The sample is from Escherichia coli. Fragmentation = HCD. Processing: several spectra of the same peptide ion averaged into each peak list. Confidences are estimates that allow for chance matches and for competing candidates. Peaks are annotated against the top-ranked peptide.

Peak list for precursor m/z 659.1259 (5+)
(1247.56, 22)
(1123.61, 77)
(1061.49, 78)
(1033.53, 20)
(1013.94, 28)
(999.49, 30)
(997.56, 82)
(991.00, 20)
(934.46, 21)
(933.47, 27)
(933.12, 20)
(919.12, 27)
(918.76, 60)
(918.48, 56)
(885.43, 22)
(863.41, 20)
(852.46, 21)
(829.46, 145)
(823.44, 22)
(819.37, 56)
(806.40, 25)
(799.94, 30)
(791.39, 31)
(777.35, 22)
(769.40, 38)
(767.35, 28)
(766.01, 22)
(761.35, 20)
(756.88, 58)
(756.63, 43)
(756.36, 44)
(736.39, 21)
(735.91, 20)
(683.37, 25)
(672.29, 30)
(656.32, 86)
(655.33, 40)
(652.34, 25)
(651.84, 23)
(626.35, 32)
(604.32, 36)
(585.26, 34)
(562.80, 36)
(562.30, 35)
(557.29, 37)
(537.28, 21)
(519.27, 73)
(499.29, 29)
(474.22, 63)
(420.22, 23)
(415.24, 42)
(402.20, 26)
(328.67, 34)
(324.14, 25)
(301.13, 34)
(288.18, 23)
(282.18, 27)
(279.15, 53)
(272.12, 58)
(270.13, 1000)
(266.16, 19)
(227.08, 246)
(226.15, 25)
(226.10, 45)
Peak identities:
- 585.26: b5
- 672.29: b6
- 756.88: b12²⁺
- 806.40: y14²⁺
- 819.37: b7
- 1061.49: b9
- 1247.56: b10
First choice: RTPDDSFLEWHKPASVLHN[Deamidated]M[Oxidation]VRAVADPW
Confidence: probable
Theoretical neutral mass: 3290.5931 Da
Matched intensity: 9%
Backbone bonds with an ion: 7 of 27
Protein: Bifunctional polymyxin resistance protein ArnA (arnA, P77398)
Species: Escherichia coli
Order not fixed by the main ion series: R1-D5, L8-E9, H11-K12, P13-A14, S15-W28